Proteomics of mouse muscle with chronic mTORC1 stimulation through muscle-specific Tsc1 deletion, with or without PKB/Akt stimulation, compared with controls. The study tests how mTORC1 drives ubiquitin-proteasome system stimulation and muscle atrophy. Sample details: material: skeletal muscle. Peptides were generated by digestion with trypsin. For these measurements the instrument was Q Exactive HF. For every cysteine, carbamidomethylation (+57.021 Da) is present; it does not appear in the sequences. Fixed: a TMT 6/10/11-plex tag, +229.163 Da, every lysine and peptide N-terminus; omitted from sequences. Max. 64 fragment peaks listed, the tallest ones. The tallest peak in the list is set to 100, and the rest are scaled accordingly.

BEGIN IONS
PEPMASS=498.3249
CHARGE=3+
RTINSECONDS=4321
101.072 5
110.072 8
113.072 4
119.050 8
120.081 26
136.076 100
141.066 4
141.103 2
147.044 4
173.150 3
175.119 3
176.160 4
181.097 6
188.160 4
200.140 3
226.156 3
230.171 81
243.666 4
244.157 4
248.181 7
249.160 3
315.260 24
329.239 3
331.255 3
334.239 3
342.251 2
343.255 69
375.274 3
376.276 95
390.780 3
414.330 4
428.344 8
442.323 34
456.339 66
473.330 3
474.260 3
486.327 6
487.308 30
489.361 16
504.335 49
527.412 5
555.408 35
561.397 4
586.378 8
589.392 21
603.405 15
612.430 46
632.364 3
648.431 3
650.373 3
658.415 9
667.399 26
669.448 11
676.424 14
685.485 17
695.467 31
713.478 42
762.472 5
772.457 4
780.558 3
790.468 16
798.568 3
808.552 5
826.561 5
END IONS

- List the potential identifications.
  LLVGTLYQK (prob. 0.99)

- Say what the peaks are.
  y1 376.28, y2 504.34, y3 667.40, b1 343.26, b2 456.34, b3 555.41, b4 612.43, b5 713.48, b6 826.56, y2-H2O 486.33, y2-NH3 487.31, y2-NH3²⁺ 244.16, y3-NH3 650.37, y4-H2O 762.47, b5-H2O 695.47, b6-H2O 808.55, a1 315.26, a2 428.34, a3 527.41, a5 685.49, a6 798.57, imm Q 101.07, imm Y 136.08, tag ion 230.17